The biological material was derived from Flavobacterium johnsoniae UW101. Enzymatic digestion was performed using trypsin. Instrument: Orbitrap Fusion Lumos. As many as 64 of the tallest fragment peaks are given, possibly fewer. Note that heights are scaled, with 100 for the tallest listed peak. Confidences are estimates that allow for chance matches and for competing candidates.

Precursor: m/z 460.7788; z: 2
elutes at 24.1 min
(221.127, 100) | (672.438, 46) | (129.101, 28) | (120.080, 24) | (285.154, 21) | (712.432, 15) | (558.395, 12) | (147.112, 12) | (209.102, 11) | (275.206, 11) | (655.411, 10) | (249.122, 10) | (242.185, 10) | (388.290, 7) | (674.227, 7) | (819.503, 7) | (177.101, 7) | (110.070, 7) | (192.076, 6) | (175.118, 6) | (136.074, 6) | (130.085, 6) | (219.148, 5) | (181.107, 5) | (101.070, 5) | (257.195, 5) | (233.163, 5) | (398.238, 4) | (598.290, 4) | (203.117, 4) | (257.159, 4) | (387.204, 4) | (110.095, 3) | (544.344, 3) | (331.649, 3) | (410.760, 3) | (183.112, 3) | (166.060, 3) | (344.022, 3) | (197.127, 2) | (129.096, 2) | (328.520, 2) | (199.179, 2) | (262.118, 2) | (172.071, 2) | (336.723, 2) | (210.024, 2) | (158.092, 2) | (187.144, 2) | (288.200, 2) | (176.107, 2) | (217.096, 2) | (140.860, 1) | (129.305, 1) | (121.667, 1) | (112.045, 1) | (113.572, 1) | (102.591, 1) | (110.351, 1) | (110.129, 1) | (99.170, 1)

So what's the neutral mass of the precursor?
With 1.00728 as the proton mass, (m/z − 1.00728) × 2 = 919.543 Da.

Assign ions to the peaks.
147.112 → y1
275.206 → y2
388.290 → y3
558.395 → y5
672.438 → y6
336.723 → y6(2+)
819.503 → y7
249.122 → b2
129.101 → y1-H2O
130.085 → y1-NH3
257.195 → y2-H2O
655.411 → y6-NH3
221.127 → a2
172.071 → internal NG
242.185 → internal LK
262.118 → internal FN
285.154 → internal NGL
398.238 → internal NGLL
120.080 → imm F

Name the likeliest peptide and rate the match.
TFNGLLKK
Match confidence: almost certain, 99%
Could also be: none in contention

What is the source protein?
histidine kinase (Fjoh_4479, A5FBD1), residues 293 to 300.